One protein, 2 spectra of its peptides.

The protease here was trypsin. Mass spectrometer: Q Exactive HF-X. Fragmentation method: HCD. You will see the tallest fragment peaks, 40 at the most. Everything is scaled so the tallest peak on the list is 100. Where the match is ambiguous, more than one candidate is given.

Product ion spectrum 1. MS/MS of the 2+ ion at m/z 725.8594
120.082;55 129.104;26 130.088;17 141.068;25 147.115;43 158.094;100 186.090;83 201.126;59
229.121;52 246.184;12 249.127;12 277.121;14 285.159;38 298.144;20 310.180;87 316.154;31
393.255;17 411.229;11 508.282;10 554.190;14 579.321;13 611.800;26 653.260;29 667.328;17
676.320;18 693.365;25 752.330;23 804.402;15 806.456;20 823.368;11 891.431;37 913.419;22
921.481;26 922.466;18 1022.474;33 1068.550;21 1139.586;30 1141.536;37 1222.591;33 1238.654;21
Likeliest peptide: VESLMSHELDYK [99%]
Ions assigned: y1 at 147.115, y2 at 310.180, y6 at 804.402, y7 at 891.431, y8 at 1022.474, y10 at 1222.591, y10 2+ at 611.800, y11 2+ at 676.320, b2 at 229.121, b3 at 316.154, b8 at 913.419, b10 at 1141.536, y1-H2O at 129.104, y1-NH3 at 130.088, b3-H2O at 298.144, b4-H2O at 411.229, a2 at 201.126

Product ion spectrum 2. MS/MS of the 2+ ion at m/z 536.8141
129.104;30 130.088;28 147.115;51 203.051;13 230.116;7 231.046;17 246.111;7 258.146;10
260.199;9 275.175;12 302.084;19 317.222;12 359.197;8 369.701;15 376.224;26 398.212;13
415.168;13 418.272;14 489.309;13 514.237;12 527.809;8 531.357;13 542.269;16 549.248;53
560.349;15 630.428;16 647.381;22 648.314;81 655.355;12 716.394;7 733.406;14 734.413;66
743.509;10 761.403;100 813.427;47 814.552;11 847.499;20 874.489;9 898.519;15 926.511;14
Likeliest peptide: M(+15.99)E(-18.01)ALVLTGIK [90%]
Ions assigned: y1 at 147.115, y2 at 260.199, y3 at 317.222, y4 at 418.272, y5 at 531.357, y6 at 630.428, y7 at 743.509, y8 at 814.552, b5 at 542.269, b6 at 655.355, b8 at 813.427, b9 at 926.511, y1-H2O at 129.104, y1-NH3 at 130.088, a9 at 898.519, p-H2O 2+ at 527.809

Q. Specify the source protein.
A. Zinc-dependent alcohol dehydrogenase family protein (KII88_01880, A0AB35FY11, Leuconostoc gelidum).

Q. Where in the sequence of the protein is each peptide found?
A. MEALVLTGIK (1-10), VESLMSHELDYK (302-313).

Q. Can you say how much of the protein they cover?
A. 7% (22 of 338 residues).